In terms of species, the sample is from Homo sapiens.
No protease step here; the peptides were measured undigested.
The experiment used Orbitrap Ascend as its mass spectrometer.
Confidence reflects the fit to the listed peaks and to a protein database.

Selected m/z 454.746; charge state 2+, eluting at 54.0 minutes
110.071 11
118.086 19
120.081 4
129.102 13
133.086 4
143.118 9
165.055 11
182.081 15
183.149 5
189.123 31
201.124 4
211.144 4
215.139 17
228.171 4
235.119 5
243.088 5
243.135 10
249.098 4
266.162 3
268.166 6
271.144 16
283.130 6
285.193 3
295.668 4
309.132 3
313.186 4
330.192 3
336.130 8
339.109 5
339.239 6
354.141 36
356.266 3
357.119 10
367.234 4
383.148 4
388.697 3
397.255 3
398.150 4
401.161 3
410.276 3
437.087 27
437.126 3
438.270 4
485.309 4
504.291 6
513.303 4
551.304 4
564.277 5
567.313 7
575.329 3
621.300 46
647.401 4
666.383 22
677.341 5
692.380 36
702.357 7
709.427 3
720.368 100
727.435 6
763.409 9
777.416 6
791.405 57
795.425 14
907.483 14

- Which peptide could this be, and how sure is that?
  SEHPLGVAV (confidence 99%)

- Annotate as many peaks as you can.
  110.07  imm. H
118.09  y1
183.15  int. PL-CO
189.12  y2
211.14  int. PL
235.12  int. HP
268.17  int. PLG
336.13  b3-H2O
354.14  b3
367.23  int. PLGV
438.27  int. PLGVA
564.28  b5
621.30  b6
702.36  b7-H2O
720.37  b7
763.41  a8
791.41  b8

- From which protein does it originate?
  Copper-transporting ATPase 2 (ATP7B, P35670), residues 1067 to 1075.

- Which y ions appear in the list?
  y1 and y2.

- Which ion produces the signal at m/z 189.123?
  m/z 189.123 is labelled y2, which refers to the last 2 residues (AV), charge 1+.

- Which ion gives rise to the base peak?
  m/z 720.368 is b7: the first 7 residues (SEHPLGV), charge 1+.